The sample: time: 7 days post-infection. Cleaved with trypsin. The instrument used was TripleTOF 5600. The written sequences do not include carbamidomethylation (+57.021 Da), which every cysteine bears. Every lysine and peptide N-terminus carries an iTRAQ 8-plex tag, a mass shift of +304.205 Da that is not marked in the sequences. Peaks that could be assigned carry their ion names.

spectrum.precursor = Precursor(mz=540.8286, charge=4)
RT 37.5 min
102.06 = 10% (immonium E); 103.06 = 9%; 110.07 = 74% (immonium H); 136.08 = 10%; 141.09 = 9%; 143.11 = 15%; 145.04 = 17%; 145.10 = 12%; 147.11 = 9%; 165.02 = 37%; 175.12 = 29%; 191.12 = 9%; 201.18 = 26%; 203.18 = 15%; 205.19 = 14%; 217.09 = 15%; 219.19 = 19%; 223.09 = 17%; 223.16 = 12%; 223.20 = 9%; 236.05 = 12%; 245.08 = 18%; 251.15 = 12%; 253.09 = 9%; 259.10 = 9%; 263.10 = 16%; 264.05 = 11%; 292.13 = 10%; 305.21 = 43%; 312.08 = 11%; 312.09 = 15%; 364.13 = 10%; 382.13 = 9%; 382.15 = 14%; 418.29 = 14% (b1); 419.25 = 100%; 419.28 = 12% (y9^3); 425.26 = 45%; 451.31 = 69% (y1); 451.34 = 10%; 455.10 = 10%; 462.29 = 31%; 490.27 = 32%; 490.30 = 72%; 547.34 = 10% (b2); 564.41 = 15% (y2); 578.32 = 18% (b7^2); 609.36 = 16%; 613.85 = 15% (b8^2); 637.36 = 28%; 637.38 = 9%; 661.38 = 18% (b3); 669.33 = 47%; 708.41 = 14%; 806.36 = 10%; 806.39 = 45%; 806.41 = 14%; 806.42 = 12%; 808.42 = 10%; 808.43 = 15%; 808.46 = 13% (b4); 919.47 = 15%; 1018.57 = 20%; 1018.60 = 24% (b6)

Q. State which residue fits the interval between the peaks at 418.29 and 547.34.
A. The difference is 129.05, which corresponds to glutamate (E), residue mass 129.04.

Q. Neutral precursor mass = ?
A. It comes to 2159.285 Da, via (m/z − 1.00728) × 4.

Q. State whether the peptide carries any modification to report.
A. No modification to report.

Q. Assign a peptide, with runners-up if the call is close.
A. {"LENFPIHAITGVLK": "99%"}

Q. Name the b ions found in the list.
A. b1, b2, b3, b4, b6, b7 and b8.